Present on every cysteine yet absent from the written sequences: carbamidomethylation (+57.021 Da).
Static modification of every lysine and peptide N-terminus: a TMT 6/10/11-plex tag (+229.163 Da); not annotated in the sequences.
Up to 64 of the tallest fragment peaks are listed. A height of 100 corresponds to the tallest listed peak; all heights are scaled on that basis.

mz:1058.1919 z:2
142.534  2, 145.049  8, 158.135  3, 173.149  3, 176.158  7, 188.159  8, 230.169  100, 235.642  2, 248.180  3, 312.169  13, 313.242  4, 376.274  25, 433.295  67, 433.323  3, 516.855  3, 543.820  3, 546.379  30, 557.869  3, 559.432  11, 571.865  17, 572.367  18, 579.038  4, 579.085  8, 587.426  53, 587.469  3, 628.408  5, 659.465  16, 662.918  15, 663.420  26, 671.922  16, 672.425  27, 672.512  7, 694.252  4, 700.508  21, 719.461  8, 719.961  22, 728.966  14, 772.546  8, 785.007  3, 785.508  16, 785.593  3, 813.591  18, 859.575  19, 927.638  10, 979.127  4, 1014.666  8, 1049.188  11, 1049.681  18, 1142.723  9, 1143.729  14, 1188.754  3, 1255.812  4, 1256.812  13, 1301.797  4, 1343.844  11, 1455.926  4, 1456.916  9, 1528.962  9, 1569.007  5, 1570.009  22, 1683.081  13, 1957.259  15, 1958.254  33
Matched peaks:
y1 +K: 376.274
y2 +G: 433.295
y3 +I: 546.379
y4 +L: 659.465
y5 +L: 772.546
y6 +S: 859.575
y10: 1301.797
b1 +K: 587.426
b2 +L: 700.508
b3 +I: 813.591
b4 +N: 927.638
b5 +S: 1014.666
b6 +Q: 1142.723
b6^2+: 571.865
b7 +I: 1255.812
b7^2+: 628.408
b8^2+ +S: 671.922
b9 +L: 1455.926
b10 +L: 1569.007
b10^2+: 785.007
b8-H2O^2+: 662.918
b9-H2O^2+: 719.461
a1: 559.432
a2: 672.512
a3: 785.593
p-NH3^2+: 1049.188
whole tag: 230.169
b6^2+ isotope: 572.367
b8-H2O^2+ isotope: 663.420
b8^2+ isotope: 672.425
b9-H2O^2+ isotope: 719.961
b10^2+ isotope: 785.508
p-NH3^2+ isotope: 1049.681
b6 isotope: 1143.729
b7 isotope: 1256.812
b10 isotope: 1570.009
Leading candidate: KLINSQISLLIGK via the M+1 peak (prob. 0.85)
Formula: C89[13C]12H179N20[15N]3O24
Backbone bonds with an ion: 12 of 12
From protein: Phosphatidylinositol 4,5-bisphosphate 3-kinase catalytic subunit delta isoform (Pik3cd, O35904)
Taxon: Mus musculus

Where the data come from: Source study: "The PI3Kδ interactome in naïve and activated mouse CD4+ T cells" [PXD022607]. Taxon: Mus musculus. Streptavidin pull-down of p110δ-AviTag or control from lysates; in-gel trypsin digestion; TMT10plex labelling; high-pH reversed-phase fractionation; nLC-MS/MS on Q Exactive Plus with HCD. Enzyme used for proteolysis: trypsin. Fragmentation: HCD; instrument: Q Exactive Plus.